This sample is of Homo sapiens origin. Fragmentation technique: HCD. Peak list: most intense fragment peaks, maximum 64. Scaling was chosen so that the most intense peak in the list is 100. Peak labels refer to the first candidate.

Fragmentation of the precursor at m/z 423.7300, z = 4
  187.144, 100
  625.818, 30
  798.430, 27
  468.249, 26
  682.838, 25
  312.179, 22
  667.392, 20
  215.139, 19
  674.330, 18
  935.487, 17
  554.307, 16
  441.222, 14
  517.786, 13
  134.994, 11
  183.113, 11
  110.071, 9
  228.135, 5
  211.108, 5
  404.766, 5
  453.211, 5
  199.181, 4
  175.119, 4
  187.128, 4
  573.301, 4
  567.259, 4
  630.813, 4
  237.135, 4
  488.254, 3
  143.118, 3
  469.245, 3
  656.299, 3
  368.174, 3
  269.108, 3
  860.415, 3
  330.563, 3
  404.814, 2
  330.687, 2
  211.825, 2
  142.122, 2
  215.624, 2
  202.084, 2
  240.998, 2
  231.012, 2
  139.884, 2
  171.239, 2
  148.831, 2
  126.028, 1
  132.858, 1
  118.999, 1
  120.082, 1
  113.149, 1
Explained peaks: 110.071 H immonium, 175.119 y1, 187.144 a2, 202.084 internal NS, 215.139 b2, 228.135 internal LN, 237.135 internal VH, 269.108 internal HM, 312.179 y2, 368.174 internal VHM, 441.222 y3, 453.211 internal SEVH, 468.249 y7²⁺, 517.786 y8²⁺, 554.307 y4, 573.301 y9-H2O²⁺, 625.818 y10²⁺, 667.392 y5, 674.330 y11-NH3²⁺, 682.838 y11²⁺, 798.430 y6, 935.487 y7
Possible sequences:
  TLLNSEVHMLLEHR - 99%
Elemental formula: C73H122N22O22S
Theoretical neutral mass: 1690.8825 Da
Share of listed intensity explained: 80%
Bonds covered: 11 of 13
Source protein: DNA-directed RNA polymerase II subunit RPB4 (POLR2D, O15514)
Taxon: Homo sapiens
Measured neutral mass: 1690.891 Da
Stretches of unproven order: T1-L2, S5-E6